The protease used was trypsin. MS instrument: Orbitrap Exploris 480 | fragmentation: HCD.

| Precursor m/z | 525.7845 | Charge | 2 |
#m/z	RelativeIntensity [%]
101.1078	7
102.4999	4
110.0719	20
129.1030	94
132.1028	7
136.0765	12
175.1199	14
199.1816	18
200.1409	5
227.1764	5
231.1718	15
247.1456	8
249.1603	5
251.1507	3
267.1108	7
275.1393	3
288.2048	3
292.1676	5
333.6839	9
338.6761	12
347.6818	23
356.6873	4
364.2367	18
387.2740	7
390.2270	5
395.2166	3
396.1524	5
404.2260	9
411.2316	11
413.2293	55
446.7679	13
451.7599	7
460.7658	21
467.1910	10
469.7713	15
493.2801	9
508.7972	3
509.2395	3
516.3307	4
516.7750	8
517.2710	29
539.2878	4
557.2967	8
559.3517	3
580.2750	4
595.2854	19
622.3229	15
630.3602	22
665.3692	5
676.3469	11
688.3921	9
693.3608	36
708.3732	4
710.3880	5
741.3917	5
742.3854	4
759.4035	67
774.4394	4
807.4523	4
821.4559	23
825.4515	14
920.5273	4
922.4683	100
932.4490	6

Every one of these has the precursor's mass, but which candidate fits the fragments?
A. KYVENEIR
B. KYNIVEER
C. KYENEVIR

C, that is, KYENEVIR. Matched ions (b and y): 5 for A, 4 for B and 7 for C.

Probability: 0.99
Assigned peaks: [(101.1078, "a1"), (136.0765, "Imm-Y"), (175.1199, "y1"), (275.1393, "b2-NH3"), (288.2048, "y2"), (292.1676, "b2"), (387.2740, "y3"), (516.7750, "precursor-H2O++"), (517.2710, "precursor-NH3++"), (630.3602, "y5"), (741.3917, "y6-H2O"), (759.4035, "y6"), (922.4683, "y7")]